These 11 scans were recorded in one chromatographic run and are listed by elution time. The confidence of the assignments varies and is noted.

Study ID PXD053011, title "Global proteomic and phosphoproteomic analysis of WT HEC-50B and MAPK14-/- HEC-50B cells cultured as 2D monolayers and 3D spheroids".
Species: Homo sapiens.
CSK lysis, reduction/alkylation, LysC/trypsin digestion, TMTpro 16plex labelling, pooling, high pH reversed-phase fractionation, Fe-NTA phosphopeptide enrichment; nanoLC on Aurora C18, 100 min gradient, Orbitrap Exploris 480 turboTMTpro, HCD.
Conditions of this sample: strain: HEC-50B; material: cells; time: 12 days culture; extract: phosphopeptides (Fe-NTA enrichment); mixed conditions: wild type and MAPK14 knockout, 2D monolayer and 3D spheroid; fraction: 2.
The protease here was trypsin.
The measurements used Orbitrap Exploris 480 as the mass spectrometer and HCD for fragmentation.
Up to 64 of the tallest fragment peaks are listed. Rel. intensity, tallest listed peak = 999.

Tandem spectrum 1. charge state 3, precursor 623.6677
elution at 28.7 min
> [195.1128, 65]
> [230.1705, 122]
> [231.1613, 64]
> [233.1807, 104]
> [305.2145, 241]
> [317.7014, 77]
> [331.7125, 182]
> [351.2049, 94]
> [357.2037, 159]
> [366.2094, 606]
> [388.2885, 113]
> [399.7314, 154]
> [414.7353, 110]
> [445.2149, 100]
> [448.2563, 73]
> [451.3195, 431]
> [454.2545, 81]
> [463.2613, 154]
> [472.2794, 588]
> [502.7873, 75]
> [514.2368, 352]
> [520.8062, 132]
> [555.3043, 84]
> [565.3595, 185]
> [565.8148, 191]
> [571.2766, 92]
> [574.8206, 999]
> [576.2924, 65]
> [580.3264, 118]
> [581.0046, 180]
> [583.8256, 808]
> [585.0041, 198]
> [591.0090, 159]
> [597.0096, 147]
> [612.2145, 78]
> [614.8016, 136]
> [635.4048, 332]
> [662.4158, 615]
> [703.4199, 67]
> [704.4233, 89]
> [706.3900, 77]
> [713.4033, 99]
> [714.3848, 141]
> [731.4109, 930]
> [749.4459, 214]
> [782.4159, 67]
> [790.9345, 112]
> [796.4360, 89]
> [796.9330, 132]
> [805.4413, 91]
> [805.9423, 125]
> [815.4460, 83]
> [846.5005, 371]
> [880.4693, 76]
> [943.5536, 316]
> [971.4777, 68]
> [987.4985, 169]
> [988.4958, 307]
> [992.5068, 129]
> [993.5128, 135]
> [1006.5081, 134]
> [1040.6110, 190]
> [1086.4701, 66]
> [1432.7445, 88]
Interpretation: (+304.21)-RNSS(+79.97)PPPSPNK(+304.21) (90%) or (+304.21)-RNS(+79.97)SPPPSPNK(+304.21) (5%)
PTMs: a TMTpro tag on the N-terminus, phosphorylation on S4 and a TMTpro tag on K11; Matched intensity: 44%; Order not fixed by the main ion series: N2-S4
Assignments (first sequence): b4-H3PO4 at 731.4109, y3 at 662.4158, b4-H3PO4++ at 366.2094, y6++ at 472.2794, y1 at 451.3195, y5 at 846.5005, y6 at 943.5536, cleaved tag at 305.2145, y4 at 749.4459, y7 at 1040.6110, y2 at 565.3595, y3++ at 331.7125, prec-H3PO4+++ at 591.0090, b6-H3PO4++ at 463.2613, y7++ at 520.8062, b5-H3PO4++ at 414.7353, b8-H3PO4++ at 555.3043, int PP at 195.1128, b1++ at 231.1613

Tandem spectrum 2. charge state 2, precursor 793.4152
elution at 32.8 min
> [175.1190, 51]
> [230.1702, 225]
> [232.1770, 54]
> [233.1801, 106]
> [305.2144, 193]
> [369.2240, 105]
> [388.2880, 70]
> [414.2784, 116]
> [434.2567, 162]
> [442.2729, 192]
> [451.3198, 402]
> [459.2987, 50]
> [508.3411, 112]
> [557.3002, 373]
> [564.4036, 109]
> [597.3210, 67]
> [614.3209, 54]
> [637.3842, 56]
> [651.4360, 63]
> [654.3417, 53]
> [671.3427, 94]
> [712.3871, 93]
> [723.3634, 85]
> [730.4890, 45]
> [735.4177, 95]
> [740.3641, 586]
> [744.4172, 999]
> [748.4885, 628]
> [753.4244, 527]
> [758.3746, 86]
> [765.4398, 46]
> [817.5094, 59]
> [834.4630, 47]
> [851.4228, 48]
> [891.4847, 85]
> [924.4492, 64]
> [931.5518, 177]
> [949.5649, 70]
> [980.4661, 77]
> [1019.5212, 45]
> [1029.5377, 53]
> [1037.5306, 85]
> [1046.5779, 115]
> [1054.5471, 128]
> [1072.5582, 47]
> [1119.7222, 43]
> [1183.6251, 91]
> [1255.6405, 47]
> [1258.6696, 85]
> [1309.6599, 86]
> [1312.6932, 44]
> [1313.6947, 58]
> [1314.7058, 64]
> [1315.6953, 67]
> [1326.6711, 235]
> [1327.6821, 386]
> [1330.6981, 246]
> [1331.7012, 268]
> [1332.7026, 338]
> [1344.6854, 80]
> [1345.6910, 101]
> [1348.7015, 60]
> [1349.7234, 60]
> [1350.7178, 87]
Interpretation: (+304.21)-HDGGS(+79.97)PSIK(+304.21) (99%)
PTMs: a TMTpro tag on the N-terminus, phosphorylation on S5 and a TMTpro tag on K9; Matched intensity: 36%; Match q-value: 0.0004; Order not fixed by the main ion series: none
Assignments: y4 at 748.4885, b5-H3PO4 at 740.3641, y1 at 451.3198, b2 at 557.3002, cleaved tag at 305.2144, b1 at 442.2729, y7-H3PO4 at 931.5518, a1 at 414.2784, y8-H3PO4 at 1046.5779, y2 at 564.4036, b4 at 671.3427, b8-H3PO4 at 1037.5306, b7-H3PO4 at 924.4492, y3 at 651.4360, y5-H3PO4 at 817.5094, b3 at 614.3209, y7 at 1029.5377

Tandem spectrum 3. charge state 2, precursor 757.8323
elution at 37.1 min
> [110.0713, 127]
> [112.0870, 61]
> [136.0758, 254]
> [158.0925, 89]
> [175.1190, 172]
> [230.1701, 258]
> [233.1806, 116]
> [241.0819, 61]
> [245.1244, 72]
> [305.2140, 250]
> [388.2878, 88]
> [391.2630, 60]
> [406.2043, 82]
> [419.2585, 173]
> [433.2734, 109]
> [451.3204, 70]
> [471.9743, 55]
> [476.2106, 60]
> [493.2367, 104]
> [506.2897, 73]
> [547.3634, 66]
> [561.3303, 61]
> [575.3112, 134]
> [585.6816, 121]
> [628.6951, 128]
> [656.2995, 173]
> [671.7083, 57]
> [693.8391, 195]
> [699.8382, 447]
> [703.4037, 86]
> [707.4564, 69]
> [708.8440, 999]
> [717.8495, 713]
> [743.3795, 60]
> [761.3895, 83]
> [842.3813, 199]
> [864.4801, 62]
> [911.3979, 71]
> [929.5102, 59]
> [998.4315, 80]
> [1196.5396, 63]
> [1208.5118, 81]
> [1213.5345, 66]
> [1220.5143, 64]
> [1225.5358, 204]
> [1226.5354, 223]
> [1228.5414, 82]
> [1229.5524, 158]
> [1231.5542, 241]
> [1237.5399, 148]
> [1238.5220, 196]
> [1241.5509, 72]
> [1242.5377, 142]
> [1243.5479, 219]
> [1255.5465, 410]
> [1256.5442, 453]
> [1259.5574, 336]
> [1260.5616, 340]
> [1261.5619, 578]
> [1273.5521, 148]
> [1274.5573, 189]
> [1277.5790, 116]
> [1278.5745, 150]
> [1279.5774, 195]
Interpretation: (+304.21)-NSS(+79.97)WYSSGSR (99%)
PTMs: a TMTpro tag on the N-terminus and phosphorylation on S3; Matched intensity: 29%; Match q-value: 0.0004; Order not fixed by the main ion series: S7-S9
Assignments: prec-H3PO4++ at 708.8440, imm(Y) at 136.0758, cleaved tag at 305.2140, y7 at 842.3813, b1 at 419.2585, y6 at 656.2995, y1 at 175.1190, b3-H3PO4 at 575.3112, y5 at 493.2367, y1-NH3 at 158.0925, b4-H3PO4 at 761.3895, y4 at 406.2043, y9-H3PO4 at 998.4315, b2 at 506.2897, y2-NH3 at 245.1244, y8-H3PO4 at 911.3979, imm(R-NH3) at 112.0870, a1 at 391.2630, y5-NH3 at 476.2106

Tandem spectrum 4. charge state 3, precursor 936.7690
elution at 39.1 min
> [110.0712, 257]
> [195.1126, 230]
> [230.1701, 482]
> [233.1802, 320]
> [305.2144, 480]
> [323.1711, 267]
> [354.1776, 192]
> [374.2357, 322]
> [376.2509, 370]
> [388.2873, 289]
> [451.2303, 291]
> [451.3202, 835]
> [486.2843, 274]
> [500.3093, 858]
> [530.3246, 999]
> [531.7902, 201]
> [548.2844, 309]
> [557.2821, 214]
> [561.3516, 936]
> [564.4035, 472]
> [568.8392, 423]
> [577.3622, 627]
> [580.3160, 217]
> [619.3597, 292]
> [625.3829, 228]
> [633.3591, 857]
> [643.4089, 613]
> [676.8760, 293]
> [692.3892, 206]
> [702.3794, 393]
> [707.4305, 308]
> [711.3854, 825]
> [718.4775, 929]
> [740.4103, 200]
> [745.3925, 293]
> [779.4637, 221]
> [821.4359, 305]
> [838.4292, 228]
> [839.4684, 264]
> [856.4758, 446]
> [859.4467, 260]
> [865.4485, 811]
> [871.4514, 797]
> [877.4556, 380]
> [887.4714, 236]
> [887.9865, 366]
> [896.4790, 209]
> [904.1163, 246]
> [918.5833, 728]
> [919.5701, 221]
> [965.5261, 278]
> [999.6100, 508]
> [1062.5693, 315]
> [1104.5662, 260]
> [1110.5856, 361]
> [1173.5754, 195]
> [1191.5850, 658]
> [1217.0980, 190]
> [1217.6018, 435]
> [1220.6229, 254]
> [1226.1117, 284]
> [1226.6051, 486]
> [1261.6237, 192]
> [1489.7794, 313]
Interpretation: (+304.21)-K(+304.21)FDHESS(+79.97)PGTDEDK(+304.21)S(+79.97)G (98%)
PTMs: a TMTpro tag on the N-terminus, a TMTpro tag on K1, phosphorylation on S7, a TMTpro tag on K14 and phosphorylation on S15; Matched intensity: 25%; Order not fixed by the main ion series: K1-D3, S7-G16
Assignments: b3++ at 500.3093, b5++ at 633.3591, b7-H3PO4++ at 711.3854, y9-H3PO4 at 1191.5850, y3-H3PO4 at 577.3622, b3 at 999.6100, cleaved tag at 305.2144, b4++ at 568.8392, y5-H3PO4 at 821.4359, b6++ at 676.8760, imm(H) at 110.0712, prec-H3PO4+++ at 904.1163, y4-H3PO4 at 692.3892

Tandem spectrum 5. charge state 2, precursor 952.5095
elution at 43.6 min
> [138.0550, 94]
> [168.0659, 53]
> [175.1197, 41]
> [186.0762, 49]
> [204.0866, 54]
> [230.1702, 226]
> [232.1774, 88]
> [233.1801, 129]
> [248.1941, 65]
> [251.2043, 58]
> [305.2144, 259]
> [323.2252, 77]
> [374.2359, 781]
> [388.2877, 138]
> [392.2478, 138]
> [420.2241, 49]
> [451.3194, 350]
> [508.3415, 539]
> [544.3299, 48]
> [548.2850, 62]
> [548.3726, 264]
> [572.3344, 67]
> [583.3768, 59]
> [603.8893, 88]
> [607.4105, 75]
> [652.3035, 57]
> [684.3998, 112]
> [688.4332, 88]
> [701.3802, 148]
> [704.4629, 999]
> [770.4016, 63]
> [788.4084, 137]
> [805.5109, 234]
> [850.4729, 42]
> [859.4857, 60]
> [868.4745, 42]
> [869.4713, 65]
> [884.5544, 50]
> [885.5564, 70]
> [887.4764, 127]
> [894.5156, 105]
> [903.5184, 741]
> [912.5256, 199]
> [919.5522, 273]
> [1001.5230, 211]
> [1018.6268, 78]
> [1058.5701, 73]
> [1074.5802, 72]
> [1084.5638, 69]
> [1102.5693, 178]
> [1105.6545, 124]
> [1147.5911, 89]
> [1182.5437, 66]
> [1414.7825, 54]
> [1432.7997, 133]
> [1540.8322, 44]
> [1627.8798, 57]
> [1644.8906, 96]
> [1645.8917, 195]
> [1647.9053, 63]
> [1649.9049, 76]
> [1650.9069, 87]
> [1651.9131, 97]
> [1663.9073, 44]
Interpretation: (+304.21)-S(+79.97)PTESVNTPVGK(+304.21) (98%)
PTMs: a TMTpro tag on the N-terminus, phosphorylation on S1 and a TMTpro tag on K12; Matched intensity: 52%; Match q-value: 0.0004; Order not fixed by the main ion series: P2-E4
Assignments: y4 at 704.4629, prec-H3PO4++ at 903.5184, y2 at 508.3415, y1 at 451.3194, y6 at 919.5522, cleaved tag at 305.2144, y5 at 805.5109, b7-H3PO4 at 1001.5230, b8-H3PO4 at 1102.5693, b4-H3PO4 at 701.3802, b5-H3PO4 at 788.4084, y11 at 1432.7997, b6-H3PO4 at 887.4764, y8 at 1105.6545, y7 at 1018.6268, y3 at 607.4105, b3-H3PO4 at 572.3344, b8-H2O at 1182.5437, b3-H2O at 652.3035, y11-H2O at 1414.7825, y8-H2O++ at 544.3299

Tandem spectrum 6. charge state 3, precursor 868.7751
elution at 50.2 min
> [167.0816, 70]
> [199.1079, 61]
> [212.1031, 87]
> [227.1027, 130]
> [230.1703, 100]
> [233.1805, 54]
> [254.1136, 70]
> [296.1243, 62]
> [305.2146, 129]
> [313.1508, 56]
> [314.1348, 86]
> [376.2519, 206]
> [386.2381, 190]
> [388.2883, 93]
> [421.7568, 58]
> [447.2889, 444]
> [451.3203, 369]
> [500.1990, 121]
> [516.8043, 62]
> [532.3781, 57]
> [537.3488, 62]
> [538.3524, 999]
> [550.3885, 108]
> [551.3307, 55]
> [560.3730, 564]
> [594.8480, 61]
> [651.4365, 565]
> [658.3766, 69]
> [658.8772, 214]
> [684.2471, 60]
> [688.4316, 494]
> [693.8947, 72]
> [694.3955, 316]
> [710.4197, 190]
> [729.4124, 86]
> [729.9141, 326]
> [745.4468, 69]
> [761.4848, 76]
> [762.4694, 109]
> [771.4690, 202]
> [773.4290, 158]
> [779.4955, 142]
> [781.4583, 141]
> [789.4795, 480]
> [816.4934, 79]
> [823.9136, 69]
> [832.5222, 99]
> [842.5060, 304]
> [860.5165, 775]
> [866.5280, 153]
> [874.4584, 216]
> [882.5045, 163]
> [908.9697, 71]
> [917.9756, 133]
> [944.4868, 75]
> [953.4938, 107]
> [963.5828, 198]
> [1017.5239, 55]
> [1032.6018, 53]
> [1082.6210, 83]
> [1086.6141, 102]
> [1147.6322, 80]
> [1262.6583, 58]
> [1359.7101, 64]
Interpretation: (+304.21)-AALQTAPESADDS(+79.97)PSQLSK(+304.21) (99%)
PTMs: a TMTpro tag on the N-terminus, phosphorylation on S13 and a TMTpro tag on K19; Matched intensity: 67%; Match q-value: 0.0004; Order not fixed by the main ion series: P7-E8, S9-D11, D12-S13
Assignments: y2 at 538.3524, b6 at 860.5165, y3 at 651.4365, b3 at 560.3730, b4 at 688.4316, b5 at 789.4795, b2 at 447.2889, y1 at 451.3203, b6-H2O at 842.5060, b1 at 376.2519, b5-H2O at 771.4690, y6 at 963.5828, y5 at 866.5280, y4 at 779.4955, int PE at 227.1027, cleaved tag at 305.2146, int PESAD at 500.1990, y4-NH3 at 762.4694, b8 at 1086.6141, a6 at 832.5222, int PES at 314.1348, y8-H3PO4 at 1147.6322, y4-H2O at 761.4848, y13-H3PO4++ at 823.9136, b11 at 1359.7101, int PES-H2O at 296.1243, y7-H3PO4++ at 516.8043, int PE-CO at 199.1079, y9-H3PO4 at 1262.6583, a3 at 532.3781, int PSQ at 313.1508, y7-H3PO4 at 1032.6018

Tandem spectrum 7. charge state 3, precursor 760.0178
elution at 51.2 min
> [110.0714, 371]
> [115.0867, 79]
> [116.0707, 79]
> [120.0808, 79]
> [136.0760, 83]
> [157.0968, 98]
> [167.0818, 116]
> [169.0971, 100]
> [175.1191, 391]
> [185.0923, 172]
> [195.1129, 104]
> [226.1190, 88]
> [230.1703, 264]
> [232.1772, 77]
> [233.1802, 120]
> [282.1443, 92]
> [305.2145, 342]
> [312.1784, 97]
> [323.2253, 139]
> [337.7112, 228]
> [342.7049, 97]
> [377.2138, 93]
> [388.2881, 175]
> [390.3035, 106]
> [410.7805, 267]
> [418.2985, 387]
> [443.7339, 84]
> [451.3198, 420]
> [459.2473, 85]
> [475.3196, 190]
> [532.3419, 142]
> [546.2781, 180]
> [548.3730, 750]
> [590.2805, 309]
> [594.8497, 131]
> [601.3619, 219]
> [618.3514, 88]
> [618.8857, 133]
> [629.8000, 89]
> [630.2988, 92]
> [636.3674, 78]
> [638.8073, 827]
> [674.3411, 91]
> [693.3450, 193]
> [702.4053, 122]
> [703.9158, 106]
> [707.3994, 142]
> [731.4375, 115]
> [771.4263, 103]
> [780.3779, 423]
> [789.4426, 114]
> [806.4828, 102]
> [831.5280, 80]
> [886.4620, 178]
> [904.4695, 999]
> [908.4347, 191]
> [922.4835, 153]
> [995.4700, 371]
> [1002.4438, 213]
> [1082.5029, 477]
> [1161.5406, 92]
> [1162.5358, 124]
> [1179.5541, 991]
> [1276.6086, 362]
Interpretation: (+304.21)-LGGS(+79.97)TSDPPSSQSFSFHR (65%) or (+304.21)-LGGST(+79.97)SDPPSSQSFSFHR (15%) or (+304.21)-LGGSTS(+79.97)DPPSSQSFSFHR (15%)
Assignments (first sequence): b7-H3PO4 at 904.4695, y10 at 1179.5541, y11++ at 638.8073, y9 at 1082.5029, y6 at 780.3779, y1 at 175.1191, b1 at 418.2985, imm(H) at 110.0714, y8 at 995.4700, y11 at 1276.6086, cleaved tag at 305.2145, y10++ at 590.2805, b4-H3PO4 at 601.3619, b7 at 1002.4438, y5 at 693.3450, y7 at 908.4347, b2 at 475.3196, y4 at 546.2781, int PS at 185.0923, b3 at 532.3419, y10-NH3 at 1162.5358, b5-H3PO4 at 702.4053, int PS-H2O at 167.0818, b6-H3PO4 at 789.4426, a1 at 390.3035, int PP at 195.1129, int PS-CO at 157.0968, y2 at 312.1784, y11-NH3++ at 630.2988, y10-H2O at 1161.5406, int PPS at 282.1443, y11-H2O++ at 629.8000, y3 at 459.2473, imm(F) at 120.0808

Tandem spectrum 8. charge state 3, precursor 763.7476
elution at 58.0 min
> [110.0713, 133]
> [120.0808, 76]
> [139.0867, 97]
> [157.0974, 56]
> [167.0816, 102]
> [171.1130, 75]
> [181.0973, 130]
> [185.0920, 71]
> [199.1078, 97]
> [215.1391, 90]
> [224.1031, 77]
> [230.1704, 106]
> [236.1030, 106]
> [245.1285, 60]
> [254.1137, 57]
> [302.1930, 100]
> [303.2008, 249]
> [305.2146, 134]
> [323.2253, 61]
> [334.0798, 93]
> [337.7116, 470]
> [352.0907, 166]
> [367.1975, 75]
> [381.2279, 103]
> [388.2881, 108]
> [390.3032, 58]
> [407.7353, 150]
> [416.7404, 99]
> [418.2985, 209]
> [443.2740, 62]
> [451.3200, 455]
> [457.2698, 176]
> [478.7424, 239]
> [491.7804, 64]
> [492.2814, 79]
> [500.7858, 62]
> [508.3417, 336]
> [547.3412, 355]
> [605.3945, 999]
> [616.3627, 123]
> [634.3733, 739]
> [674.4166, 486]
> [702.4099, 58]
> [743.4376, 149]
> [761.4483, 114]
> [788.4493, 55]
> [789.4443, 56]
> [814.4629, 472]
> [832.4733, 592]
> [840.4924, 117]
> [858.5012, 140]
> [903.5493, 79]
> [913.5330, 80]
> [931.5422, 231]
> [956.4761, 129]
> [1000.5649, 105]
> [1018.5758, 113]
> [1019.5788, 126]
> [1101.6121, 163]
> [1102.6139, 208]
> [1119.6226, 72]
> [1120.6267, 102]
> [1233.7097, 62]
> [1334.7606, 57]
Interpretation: (+304.21)-LESPTVSTLTPSS(+79.97)PGK(+304.21) (98%)
PTMs: a TMTpro tag on the N-terminus, phosphorylation on S13 and a TMTpro tag on K16; Matched intensity: 78%; Order not fixed by the main ion series: P4-T5, L9-T10, P11-S13
Assignments: y3 at 605.3945, b3 at 634.3733, b5 at 832.4733, y4-H3PO4 at 674.4166, b5-H2O at 814.4629, y4-H3PO4++ at 337.7116, y1 at 451.3200, b2 at 547.3412, y2 at 508.3417, y3++ at 303.2008, y6++ at 478.7424, b6 at 931.5422, b1 at 418.2985, b8-H2O isotope at 1102.6139, int PSS(+79.97) at 352.0907, b8-H2O at 1101.6121, y6-H3PO4 at 858.5012, cleaved tag at 305.2146, int PT-H2O at 181.0973, y6 at 956.4761, b7 isotope at 1019.5788, b3-H2O at 616.3627, y5-H3PO4 at 761.4483, b7 at 1018.5758, b7-H2O at 1000.5649, y5-H3PO4++ at 381.2279, int SP-H2O at 167.0816, int PT at 199.1078, int PSS(+79.97)-H2O at 334.0798, int TL at 215.1391, b6-H2O at 913.5330, a6 at 903.5493, int PT-CO at 171.1130, b8 at 1119.6226, int SP at 185.0920, a1 at 390.3032, int SP-CO at 157.0974

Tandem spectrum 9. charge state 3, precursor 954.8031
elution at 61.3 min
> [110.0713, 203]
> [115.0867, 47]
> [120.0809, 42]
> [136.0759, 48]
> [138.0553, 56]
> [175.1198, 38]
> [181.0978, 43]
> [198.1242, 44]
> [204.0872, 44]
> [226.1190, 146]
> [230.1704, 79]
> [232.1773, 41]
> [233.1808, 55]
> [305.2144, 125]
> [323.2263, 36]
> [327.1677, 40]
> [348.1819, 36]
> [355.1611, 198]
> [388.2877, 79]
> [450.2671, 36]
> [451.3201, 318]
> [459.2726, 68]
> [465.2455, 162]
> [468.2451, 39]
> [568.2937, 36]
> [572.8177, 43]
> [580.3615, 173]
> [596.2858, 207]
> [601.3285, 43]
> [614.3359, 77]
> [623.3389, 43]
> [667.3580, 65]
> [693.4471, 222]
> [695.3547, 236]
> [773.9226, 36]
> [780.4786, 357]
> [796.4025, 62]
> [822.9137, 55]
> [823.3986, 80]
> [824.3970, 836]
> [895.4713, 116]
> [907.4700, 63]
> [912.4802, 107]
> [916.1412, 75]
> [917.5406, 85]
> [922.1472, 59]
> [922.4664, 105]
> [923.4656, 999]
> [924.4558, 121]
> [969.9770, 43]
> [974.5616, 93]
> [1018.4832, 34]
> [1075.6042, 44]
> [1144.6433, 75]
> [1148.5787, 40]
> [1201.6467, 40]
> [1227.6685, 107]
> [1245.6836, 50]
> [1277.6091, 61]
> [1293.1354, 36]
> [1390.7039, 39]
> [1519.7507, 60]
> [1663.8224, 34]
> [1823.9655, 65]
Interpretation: (+304.21)-C(+57.02)MVEVPQELETS(+79.97)TGHSLEK(+304.21) (95%)
PTMs: a TMTpro tag on the N-terminus, carbamidomethylation on C1, phosphorylation on S12 and a TMTpro tag on K19; Matched intensity: 74%; Order not fixed by the main ion series: P6-Q7, T11-S12
Assignments: b5 at 923.4656, b4 at 824.3970, y4 at 780.4786, y1 at 451.3201, b3 at 695.3547, y3 at 693.4471, b2 at 596.2858, imm(H) at 110.0713, int PQE at 355.1611, y2 at 580.3615, b1 at 465.2455, int PQ at 226.1190, cleaved tag at 305.2144, a5 at 895.4713, y6 at 974.5616, y5 at 917.5406, y5++ at 459.2726, a3 at 667.3580, a4 at 796.4025, b8 at 1277.6091, b10 at 1519.7507, prec-H3PO4+++ at 922.1472, y9-H3PO4 at 1245.6836, y7 at 1075.6042, int PQ-CO at 198.1242, y9-H3PO4++ at 623.3389, y8-H3PO4++ at 572.8177, b7 at 1148.5787, int PQEL at 468.2451, b9 at 1390.7039, y5-H2O++ at 450.2671, a2 at 568.2937

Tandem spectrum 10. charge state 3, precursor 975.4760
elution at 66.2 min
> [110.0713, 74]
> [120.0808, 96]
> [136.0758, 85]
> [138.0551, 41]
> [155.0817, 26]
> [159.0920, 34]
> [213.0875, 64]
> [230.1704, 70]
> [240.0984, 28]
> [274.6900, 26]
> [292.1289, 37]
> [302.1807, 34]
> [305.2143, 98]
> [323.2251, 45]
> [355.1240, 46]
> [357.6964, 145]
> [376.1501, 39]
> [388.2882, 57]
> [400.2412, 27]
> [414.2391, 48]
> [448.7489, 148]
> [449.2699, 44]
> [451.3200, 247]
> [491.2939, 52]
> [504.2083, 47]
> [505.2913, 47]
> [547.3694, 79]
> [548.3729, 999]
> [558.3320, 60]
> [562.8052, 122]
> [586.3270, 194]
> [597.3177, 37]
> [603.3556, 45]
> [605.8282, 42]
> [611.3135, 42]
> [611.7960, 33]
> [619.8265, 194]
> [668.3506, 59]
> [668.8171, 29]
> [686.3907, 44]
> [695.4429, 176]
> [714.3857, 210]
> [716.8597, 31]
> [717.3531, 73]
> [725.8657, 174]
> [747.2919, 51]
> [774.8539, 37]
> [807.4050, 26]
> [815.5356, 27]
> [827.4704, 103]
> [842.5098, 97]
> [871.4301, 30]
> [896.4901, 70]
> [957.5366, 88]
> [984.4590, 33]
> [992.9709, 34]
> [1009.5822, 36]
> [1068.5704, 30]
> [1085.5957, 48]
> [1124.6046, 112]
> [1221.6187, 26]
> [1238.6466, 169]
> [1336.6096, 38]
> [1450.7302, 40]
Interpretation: (+304.21)-GSHQIS(+79.97)LDNPDYQQDFFPK(+304.21) (99%)
PTMs: a TMTpro tag on the N-terminus, phosphorylation on S6 and a TMTpro tag on K19; Matched intensity: 83%; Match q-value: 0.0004; Order not fixed by the main ion series: G1-S2, S6-D8, P10-D11, Y12-Q13
Assignments: y2 at 548.3729, y1 at 451.3200, b4 at 714.3857, b3 at 586.3270, b9-H3PO4++ at 619.8265, y3 at 695.4429, b11-H3PO4++ at 725.8657, b9-H3PO4 at 1238.6466, b6-H3PO4++ at 448.7489, b4++ at 357.6964, b8-H3PO4++ at 562.8052, b8-H3PO4 at 1124.6046, b5 at 827.4704, cleaved tag at 305.2143, y4 at 842.5098, imm(F) at 120.0808, y5 at 957.5366, imm(Y) at 136.0758, imm(H) at 110.0713, b6-H3PO4 at 896.4901, int PD at 213.0875, a3 at 558.3320, b10-H3PO4++ at 668.3506, int PDYQQD at 747.2919, y6 at 1085.5957, b5++ at 414.2391, b7-H3PO4++ at 505.2913, int PDYQ at 504.2083, b2 at 449.2699, a4 at 686.3907, b11-H3PO4 at 1450.7302, int PDY at 376.1501, b11++ at 774.8539, int YQ at 292.1289, b7-H3PO4 at 1009.5822, b15-H3PO4++ at 992.9709, b8++ at 611.7960, b13-H3PO4++ at 871.4301, y6-NH3 at 1068.5704, b9++ at 668.8171, b12-H3PO4++ at 807.4050, y2++ at 274.6900

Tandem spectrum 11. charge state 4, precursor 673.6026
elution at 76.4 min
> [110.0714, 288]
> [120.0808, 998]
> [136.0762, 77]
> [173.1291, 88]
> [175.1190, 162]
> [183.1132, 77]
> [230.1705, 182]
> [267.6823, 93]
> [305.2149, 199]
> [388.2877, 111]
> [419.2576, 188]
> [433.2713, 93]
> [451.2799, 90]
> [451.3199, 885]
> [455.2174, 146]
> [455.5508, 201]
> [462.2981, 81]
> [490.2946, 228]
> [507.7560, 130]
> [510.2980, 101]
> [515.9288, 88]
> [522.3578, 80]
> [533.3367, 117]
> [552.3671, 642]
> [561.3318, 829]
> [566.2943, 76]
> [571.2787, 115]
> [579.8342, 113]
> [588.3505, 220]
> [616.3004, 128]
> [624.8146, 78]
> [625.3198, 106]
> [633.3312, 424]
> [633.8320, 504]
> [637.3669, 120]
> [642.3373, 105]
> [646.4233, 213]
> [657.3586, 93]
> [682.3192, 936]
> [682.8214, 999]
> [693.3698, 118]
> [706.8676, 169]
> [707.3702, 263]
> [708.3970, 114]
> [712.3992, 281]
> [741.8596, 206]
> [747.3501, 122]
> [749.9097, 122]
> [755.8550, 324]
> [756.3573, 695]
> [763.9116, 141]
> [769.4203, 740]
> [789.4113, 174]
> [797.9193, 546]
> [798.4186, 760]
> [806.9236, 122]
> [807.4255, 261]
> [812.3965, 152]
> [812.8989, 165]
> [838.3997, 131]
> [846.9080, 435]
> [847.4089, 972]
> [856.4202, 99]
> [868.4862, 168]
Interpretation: (+304.21)-RRTT(+79.97)DFSDFLSIVGC(+57.02)TK(+304.21) (55%) or (+304.21)-RRT(+79.97)TDFSDFLSIVGC(+57.02)TK(+304.21) (25%) or (+304.21)-RRTTDFS(+79.97)DFLSIVGC(+57.02)TK(+304.21) (20%)
Assignments (first sequence): b8++ isotope at 682.8214, imm(F) at 120.0808, b8++ at 682.3192, y1 at 451.3199, y4 at 769.4203, y2 at 552.3671, b8-H3PO4++ isotope at 633.8320, b11-H2O++ at 846.9080, b8-H3PO4++ at 633.3312, b9++ at 755.8550, y3 at 712.3992, b9-H3PO4++ isotope at 707.3702, b8+++ isotope at 455.5508, cleaved tag at 305.2149, b9-H3PO4++ at 706.8676, y5 at 868.4862, b10++ isotope at 812.8989, b10++ at 812.3965, b8+++ at 455.2174, b5++ at 507.7560, b11-H3PO4++ at 806.9236, y2-H2O++ at 267.6823